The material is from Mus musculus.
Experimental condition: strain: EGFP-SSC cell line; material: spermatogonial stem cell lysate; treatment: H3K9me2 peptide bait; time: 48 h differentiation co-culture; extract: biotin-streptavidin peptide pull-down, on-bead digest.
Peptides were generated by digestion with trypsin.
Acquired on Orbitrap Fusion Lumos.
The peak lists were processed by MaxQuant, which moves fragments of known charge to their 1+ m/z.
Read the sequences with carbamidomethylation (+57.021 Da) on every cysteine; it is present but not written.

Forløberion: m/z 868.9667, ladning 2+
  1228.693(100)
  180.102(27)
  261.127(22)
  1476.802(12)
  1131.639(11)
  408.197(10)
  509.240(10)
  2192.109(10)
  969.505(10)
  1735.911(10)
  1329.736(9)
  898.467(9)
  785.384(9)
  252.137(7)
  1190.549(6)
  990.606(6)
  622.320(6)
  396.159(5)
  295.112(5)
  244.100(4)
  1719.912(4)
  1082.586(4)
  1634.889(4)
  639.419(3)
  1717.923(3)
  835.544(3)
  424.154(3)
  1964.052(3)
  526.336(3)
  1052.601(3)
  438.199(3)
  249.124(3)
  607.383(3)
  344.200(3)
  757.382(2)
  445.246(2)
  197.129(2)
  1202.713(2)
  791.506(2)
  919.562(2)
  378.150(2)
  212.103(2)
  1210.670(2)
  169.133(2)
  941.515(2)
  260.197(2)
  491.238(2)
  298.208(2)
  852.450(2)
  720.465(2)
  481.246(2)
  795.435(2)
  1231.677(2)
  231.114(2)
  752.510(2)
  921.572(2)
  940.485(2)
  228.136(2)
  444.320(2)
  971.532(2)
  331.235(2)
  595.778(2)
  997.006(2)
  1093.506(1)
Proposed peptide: IM[+15.9949]FTPPDQALYLALK (99%)
Monoisotopic mass: 1735.9219 Da | Intensity explained: 58% | Bonds covered: 11 of 14 | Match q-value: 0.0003 | Observed mass: 1735.919 Da
Peak annotations: y2 260.197; y3 331.235; y4 444.320; y5 607.383; y6 720.465; y7 791.506; y8 919.562; y10 1131.639; y11 1228.693; y12 1329.736; y13 1476.802; b2 261.127; b3 408.197; b4 509.240; y11-H2O 1210.670; b2-CH4SO 197.129; b3-CH4SO 344.200; b4-CH4SO 445.246; b4-H2O 491.238; a4 481.246; internal FT-H2O 231.114; internal FT 249.124; internal M[+15.9949]F 295.112; internal M[+15.9949]FT-H2O 378.150; internal M[+15.9949]FT 396.159; internal PPDQ 438.199; internal PPDQAL 622.320